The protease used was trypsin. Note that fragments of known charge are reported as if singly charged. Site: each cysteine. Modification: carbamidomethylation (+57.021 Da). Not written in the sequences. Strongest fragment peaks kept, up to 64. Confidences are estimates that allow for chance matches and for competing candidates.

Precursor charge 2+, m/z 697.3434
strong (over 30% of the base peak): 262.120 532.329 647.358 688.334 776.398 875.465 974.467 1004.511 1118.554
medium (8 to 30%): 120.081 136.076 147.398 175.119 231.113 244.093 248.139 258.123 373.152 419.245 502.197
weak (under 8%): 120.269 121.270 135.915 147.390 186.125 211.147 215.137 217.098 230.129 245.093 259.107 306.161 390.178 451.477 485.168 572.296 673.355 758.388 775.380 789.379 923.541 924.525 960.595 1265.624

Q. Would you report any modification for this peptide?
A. Yes. Mods: deamidation on N7.

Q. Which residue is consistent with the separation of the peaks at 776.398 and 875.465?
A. The step is 99.067; valine (V) has residue mass 99.068 and matches it.

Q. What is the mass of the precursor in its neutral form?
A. 1392.672 Da, found by subtracting 1.00728 from the m/z and multiplying the difference by 2.

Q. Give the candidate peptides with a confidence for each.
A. QFNEVEN[+0.9840]IIMR, 99%

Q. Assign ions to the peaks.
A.
  175.12 y1
  306.16 y2
  419.25 y3
  532.33 y4
  647.36 y5
  776.40 y6
  875.47 y7
  1004.51 y8
  1118.55 y9
  1265.62 y10
  390.18 b3
  758.39 y6-18
  258.12 b2-18
  259.11 b2-17
  373.15 b3-17
  502.20 b4-17
  248.14 a2
  688.33 precursor-18^2+
  244.09 internal NE
  262.12 internal FN
  120.08 Imm-F